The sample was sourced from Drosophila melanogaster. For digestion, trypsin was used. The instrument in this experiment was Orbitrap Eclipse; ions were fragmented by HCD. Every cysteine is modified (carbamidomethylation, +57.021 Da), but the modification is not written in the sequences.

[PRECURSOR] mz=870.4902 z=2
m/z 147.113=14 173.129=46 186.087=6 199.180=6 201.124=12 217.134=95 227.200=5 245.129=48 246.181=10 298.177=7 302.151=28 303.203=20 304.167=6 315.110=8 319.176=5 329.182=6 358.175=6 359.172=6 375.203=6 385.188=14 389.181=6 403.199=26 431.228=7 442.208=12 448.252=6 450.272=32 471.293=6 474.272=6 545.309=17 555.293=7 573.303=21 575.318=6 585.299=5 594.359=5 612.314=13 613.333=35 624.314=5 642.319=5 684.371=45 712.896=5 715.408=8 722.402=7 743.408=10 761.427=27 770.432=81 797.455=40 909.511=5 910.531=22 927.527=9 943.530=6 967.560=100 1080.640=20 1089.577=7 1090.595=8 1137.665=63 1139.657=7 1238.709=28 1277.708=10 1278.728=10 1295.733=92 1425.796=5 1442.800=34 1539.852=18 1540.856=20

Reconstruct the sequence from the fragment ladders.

Precursor record: m/z 870.4902 | charge 2+ | neutral mass 1738.966 Da.

From the C-terminus, the y series, with water plus one proton (19.018) as its origin:
y1 147.113: +128.095 = K
y2 246.181: +99.068 = V
y3 303.203: +57.022 = G
y4 450.272: +147.069 = F
y5 613.333: +163.061 = Y
y6 684.371: +71.038 = A
y7 797.455: +113.084 = L/I
y8 910.531: +113.076 = L/I
y9 967.560: +57.029 = G
y10 1080.640: +113.080 = L/I
y11 1137.665: +57.025 = G
y12 1238.709: +101.044 = T
y13 1295.733: +57.024 = G
y14 1442.800: +147.067 = F
y15 1539.852: +97.052 = P
Remainder from the last y ion to MH+: 200.12 = a gap, perhaps L/I + S, or T + V

Beginning at a proton (1.007), read the b ions from the N-terminus:
b2 201.124: +200.117 = a gap, perhaps L/I + S, or T + V
b3 298.177: +97.053 = P
b(n) 943.530: +645.353 = residues left unassigned

These singly charged ions give only part of the sequence: (200.117 Da)PFGTGLGLLAYFGVK. I and L are not distinguished.

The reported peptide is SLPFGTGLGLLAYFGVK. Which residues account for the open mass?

200.117 Da is SL, whose residues add up to 200.116.
The whole peptide comes to 1738.966 Da, against 1738.966 measured.

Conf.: 99%
What each peak is:
147.113  y1
246.181  y2
303.203  y3
450.272  y4
613.333  y5
684.371  y6
797.455  y7
910.531  y8
967.560  y9
1080.640  y10
1137.665  y11
1238.709  y12
1295.733  y13
1442.800  y14
1539.852  y15
770.432  y15²⁺
201.124  b2
298.177  b3
943.530  b10
712.896  y14-H2O²⁺
761.427  y15-H2O²⁺
585.299  b6-H2O
642.319  b7-H2O
173.129  a2
217.134  int(PF-CO)
245.129  int(PF)
302.151  int(PFG)
304.167  int(FGV)
329.182  int(GTGL)
403.199  int(PFGT)
573.303  int(PFGTGL)
1540.856  y15+i